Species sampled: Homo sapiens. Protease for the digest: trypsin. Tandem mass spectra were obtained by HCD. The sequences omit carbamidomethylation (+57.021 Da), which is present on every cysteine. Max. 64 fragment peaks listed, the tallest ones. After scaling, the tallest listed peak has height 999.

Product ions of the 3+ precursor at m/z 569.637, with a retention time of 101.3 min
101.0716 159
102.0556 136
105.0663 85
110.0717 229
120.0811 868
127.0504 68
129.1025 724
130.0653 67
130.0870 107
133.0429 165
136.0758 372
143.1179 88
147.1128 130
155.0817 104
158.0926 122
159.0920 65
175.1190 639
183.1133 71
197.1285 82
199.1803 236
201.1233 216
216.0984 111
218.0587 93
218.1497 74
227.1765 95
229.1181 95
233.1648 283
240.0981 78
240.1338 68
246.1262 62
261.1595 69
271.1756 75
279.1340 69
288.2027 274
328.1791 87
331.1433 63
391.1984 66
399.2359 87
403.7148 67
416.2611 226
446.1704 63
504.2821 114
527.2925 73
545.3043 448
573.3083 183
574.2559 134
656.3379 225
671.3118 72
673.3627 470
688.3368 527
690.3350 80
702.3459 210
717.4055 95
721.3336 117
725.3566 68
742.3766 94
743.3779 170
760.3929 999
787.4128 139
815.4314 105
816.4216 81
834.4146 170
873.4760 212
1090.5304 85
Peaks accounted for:
175.1190: y1
288.2027: y2
416.2611: y3
545.3043: y4
673.3627: y5
760.3929: y6
873.4760: y7
1090.5304: y9
261.1595: b2
504.2821: b4
834.4146: b7
158.0926: y1-NH3
271.1756: y2-NH3
399.2359: y3-NH3
527.2925: y4-H2O
656.3379: y5-NH3
328.1791: y5-H2O^2+
742.3766: y6-H2O
233.1648: a2
183.1133: LS-H2O internal
201.1233: LS internal
216.0984: SQ internal
218.0587: GC internal
229.1181: DL internal
331.1433: LGC internal
391.1984: FKD internal
446.1704: DLGC internal
101.0716: immonium Q
102.0556: immonium E
120.0811: immonium F
133.0429: immonium C(cam)
Likeliest peptide: LFKDLGCLSQEQLR
Reliability: near certain
Mods: only the fixed ones
Calculated monoisotopic mass: 1705.8821 Da
Explained intensity: 59%
Bond coverage: 10 of 13
Taxon: Homo sapiens
Precursor neutral mass: 1705.889 Da
Residues whose order the peaks leave open: L1-F2, K3-D4, G6-C7